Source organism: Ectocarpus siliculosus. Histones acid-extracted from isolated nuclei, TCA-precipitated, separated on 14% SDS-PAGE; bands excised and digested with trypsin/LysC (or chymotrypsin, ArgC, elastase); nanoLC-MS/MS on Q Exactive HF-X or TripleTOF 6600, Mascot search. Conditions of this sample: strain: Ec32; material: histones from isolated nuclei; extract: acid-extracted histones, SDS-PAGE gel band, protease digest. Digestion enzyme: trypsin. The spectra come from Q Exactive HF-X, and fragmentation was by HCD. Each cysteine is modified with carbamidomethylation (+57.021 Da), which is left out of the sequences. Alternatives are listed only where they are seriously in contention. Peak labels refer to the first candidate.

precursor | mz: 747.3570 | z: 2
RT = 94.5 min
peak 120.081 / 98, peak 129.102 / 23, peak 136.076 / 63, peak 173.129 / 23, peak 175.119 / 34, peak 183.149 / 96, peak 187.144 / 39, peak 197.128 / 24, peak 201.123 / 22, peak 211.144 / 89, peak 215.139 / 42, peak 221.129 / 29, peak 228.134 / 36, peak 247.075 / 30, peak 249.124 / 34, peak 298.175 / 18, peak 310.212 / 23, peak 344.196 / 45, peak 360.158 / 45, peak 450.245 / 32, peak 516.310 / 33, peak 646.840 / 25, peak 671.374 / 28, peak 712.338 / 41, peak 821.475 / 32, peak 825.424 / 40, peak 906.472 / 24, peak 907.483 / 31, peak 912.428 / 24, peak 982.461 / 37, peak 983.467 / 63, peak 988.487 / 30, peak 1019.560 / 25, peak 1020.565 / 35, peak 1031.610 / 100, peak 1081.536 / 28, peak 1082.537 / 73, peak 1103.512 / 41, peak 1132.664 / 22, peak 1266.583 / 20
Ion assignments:
175.119 y_1 +R
450.245 y_4 +GFA
712.338 y_6 +FD
825.424 y_7 +L
988.487 y_8 +Y
1103.512 y_9 +D
1266.583 y_10 +Y
228.134 b_3 +GGI
120.081 imm F
136.076 imm Y
Match: GGIYDYLFDGFAR
Estimated probability: 0.99
Mods: none
Formula: C71H96N16O20
Backbone bonds with an ion: 7 of 12
Protein match: Spermatogenesis-associated protein 20-like TRX domain-containing protein (Esi_0003_0009, D7FVT0)
Residues: 272-284
Species: Ectocarpus siliculosus
Observed mass: 1492.699 Da
Stretches of unproven order: G1-I3, F8-D9, G10-A12